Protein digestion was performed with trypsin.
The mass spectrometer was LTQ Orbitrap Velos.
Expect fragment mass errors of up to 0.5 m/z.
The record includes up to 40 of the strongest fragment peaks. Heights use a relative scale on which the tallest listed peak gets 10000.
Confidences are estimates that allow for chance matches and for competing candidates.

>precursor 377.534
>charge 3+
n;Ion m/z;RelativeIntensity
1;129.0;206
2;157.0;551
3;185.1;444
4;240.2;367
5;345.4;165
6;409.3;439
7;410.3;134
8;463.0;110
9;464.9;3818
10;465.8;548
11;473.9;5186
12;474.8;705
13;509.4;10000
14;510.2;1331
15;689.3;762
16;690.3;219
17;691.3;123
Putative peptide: LAEKPEMQGK
Posterior probability: 0.99
Mods: none
Chemical formula: C48H83N13O16S
Theoretical neutral mass: 1129.5801 Da
Explained intensity: 71%
Bonds covered: 4 of 9
Measured neutral mass: 1129.580 Da
Order not shown by the fragments: P5-K10
Fragment matches:
- y6, 689.3
- y7++ +K, 409.3
- y8++ +E, 473.9
- y9++ +A, 509.4
- b2 +LA, 185.1
- y1-H2O, 129.0
- a2, 157.0
- y6 iso1, 690.3